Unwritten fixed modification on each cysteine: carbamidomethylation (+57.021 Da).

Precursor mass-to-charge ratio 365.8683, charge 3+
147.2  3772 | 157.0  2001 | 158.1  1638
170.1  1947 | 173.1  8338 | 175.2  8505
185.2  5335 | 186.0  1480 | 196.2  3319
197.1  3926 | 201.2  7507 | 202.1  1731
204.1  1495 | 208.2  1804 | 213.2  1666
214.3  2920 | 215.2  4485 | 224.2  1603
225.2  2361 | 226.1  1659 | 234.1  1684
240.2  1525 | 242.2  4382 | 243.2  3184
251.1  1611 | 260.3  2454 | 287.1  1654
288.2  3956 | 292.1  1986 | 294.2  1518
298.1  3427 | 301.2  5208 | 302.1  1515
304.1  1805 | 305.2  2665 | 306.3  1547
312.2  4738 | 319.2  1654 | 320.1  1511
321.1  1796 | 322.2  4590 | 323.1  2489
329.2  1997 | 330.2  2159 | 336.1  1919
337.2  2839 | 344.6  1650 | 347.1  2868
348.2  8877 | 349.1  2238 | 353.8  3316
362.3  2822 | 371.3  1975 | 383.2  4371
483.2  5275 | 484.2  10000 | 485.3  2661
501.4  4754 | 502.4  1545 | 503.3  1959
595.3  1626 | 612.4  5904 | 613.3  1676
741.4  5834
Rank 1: LQIEQTAHR
How sure: 0.99
PTMs: none | Elemental formula: C46H78N16O15 | Precursor error: -0.2 ppm | Share of listed intensity explained: 31% | Bond coverage: 6 of 8 | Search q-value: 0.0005 | Order not shown by the fragments: L1-Q2, E4-Q5
Matched peaks: y1 at 175.2; y2 at 312.2; y3 at 383.2; y4 at 484.2; y6 at 741.4; y6 2+ at 371.3; b2 at 242.2; y2-H2O at 294.2; b2-H2O at 224.2; b6-H2O 2+ at 348.2; y5-NH3 or b5-NH3 at 595.3; y5 or b5 at 612.4; y4 iso1 at 485.3

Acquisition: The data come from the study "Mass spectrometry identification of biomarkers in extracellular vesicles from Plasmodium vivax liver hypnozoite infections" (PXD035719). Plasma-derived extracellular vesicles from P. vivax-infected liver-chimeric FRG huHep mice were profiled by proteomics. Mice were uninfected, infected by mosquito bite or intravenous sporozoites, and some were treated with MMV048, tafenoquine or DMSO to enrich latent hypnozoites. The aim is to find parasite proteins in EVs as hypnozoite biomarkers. The sample: material: plasma extracellular vesicles. The proteins had been digested by trypsin. The measurements used Orbitrap Fusion Lumos as the mass spectrometer and HCD for fragmentation. MS2 resolution: low (0.5 m/z tolerance).